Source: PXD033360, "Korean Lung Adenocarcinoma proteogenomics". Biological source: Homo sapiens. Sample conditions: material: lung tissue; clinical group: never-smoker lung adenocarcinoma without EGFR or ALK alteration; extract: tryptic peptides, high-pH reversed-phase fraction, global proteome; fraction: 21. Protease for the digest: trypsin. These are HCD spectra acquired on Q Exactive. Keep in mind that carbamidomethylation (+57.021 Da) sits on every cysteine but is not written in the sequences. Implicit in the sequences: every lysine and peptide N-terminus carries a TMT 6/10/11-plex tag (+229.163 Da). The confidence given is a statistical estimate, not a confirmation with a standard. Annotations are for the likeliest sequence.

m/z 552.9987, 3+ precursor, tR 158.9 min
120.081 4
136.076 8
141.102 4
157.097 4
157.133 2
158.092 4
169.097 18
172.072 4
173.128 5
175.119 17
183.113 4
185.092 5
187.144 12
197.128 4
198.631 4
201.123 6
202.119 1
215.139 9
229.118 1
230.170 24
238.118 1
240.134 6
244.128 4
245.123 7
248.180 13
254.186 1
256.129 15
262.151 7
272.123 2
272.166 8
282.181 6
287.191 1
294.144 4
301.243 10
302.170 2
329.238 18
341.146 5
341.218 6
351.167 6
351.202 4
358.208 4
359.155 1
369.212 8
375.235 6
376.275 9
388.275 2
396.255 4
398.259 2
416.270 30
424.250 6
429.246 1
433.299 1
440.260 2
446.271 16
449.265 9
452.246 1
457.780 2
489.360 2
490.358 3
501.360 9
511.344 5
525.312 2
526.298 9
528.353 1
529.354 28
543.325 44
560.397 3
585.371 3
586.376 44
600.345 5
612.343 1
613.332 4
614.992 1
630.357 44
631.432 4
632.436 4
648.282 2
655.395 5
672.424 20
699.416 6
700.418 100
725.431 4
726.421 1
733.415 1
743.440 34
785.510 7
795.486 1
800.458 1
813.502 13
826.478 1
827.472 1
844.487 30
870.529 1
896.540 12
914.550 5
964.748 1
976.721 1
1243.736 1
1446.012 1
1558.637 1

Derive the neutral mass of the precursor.
From (m/z − 1.00728) × 3 we get 1655.974 Da.

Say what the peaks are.
141.102 is PA-CO internal, 157.097 is SP-CO internal, 158.092 is y1-NH3, 169.097 is PA internal, 172.072 is GN internal, 173.128 is SI-CO internal, 175.119 is y1, 183.113 is SI-H2O internal, 185.092 is SP internal, 187.144 is IT-CO internal, 197.128 is IT-H2O internal, 201.123 is SI internal, 215.139 is IT internal, 230.170 is whole tag, 238.118 is SPA-H2O internal, 245.123 is y2-NH3, 256.129 is SPA internal, 262.151 is y2, 272.166 is y5++, 282.181 is PAI internal, 301.243 is a1, 302.170 is TLS internal, 329.238 is b1, 358.208 is y3-NH3, 369.212 is LSPA internal, 375.235 is y3, 388.275 is a2, 398.259 is b2-H2O, 416.270 is b2, 429.246 is y4-NH3, 446.271 is y4, 501.360 is a3, 511.344 is b3-H2O, 525.312 is y5-H2O, 526.298 is y5-NH3, 529.354 is b3, 543.325 is y5, 586.376 is b4, 612.343 is y6-H2O, 613.332 is y6-NH3, 630.357 is y6, 672.424 is a5, 700.418 is b5, 725.431 is y7-H2O, 743.440 is y7, 785.510 is a6, 795.486 is b6-H2O, 813.502 is b6, 826.478 is y8-H2O, 844.487 is y8, 896.540 is b7-H2O, 914.550 is b7

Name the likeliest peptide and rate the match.
VSIGNITLSPAISR
Probability correct: 0.99
Other possibilities: n/a